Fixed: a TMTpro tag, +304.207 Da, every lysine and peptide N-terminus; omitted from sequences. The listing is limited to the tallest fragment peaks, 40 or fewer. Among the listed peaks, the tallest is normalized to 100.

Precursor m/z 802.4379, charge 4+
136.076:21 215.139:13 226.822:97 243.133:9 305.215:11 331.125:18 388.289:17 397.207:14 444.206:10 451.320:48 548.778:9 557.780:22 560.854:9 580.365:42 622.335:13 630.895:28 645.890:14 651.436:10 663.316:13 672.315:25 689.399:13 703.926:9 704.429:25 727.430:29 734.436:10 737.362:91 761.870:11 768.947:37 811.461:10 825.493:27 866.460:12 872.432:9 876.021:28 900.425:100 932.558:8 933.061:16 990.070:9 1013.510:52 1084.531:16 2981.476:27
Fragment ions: 136.076 (immonium Y), 215.139 (int LT), 243.133 (int LE), 305.215 (cleaved tag), 331.125 (int TND), 444.206 (int LTND), 451.320 (y_1), 580.365 (y_2), 622.335 (b_3), 630.895 (y_5^2), 704.429 (y_6^2), 727.430 (y_3), 737.362 (b_4), 768.947 (y_7^2), 825.493 (y_8^2), 872.432 (a_5), 876.021 (y_9^2), 900.425 (b_5), 932.558 (y_10^2), 933.061 (y_10^2+i), 990.070 (y_11^2), 1013.510 (b_6)
Peptide matches: {"TTDDYLTNDLTLEFTKFEK": "high"}
PTMs: only the fixed ones; Formula: C127[13C]21H231N25[15N]6O46; Bonds covered: 14 of 18; Source protein: Uncharacterized protein (Bd2386, Q6MKK2); Location: 342-360; Order not shown by the fragments: T1-D3, T7-N8, T15-K16

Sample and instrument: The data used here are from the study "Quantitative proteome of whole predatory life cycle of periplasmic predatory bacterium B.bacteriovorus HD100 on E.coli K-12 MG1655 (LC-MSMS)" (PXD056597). Organism(s): Bdellovibrio bacteriovorus HD100. Sample details: strain: HD100 and K-12 MG1655; material: cell pellet; genotype: wild type; medium: Ca/HEPES buffer. The protease here was trypsin. The instrument was Orbitrap Fusion Lumos.